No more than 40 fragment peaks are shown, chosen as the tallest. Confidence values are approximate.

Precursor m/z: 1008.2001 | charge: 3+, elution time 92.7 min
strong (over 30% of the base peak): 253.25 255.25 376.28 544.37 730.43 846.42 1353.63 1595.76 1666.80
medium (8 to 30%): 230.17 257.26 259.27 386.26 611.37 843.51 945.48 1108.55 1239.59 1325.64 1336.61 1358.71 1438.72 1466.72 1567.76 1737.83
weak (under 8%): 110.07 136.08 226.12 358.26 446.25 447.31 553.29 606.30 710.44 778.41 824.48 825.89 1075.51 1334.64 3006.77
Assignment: [+229.1629]-TDREDVYMNIEAALTDLIGEPAK[+229.1629] (99%)
Chemical formula: C126[13C]8H218N30[15N]2O44S | Cleavages seen: 15 of 22 | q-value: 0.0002 | Protein: argininosuccinate lyase (KIW84_051596, A0A9D5AG87) | Position in protein: 153-175 | Neutral mass: 3021.578 Da | Stretches of unproven order: T1-D2, R3-D5, L14-L17, G19-E20
Assigned peaks:
* 376.28 = y1
* 447.31 = y2
* 544.37 = y3
* 730.43 = y5
* 843.51 = y6
* 446.25 = b2
* 846.42 = b5
* 945.48 = b6
* 1108.55 = b7
* 1239.59 = b8
* 1353.63 = b9
* 1466.72 = b10
* 1595.76 = b11
* 1666.80 = b12
* 1737.83 = b13
* 358.26 = y1-H2O
* 1336.61 = b9-NH3
* 1325.64 = a9
* 1438.72 = a10
* 1567.76 = a11
* 136.08 = imm. Y
* 230.17 = whole tag

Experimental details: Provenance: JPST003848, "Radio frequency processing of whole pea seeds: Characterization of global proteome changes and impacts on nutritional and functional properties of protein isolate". The sample derives from Lathyrus oleraceus subsp. oleraceus. Sample conditions: material: seed protein isolate. Enzyme used for proteolysis: trypsin. For these measurements the instrument was Q Exactive.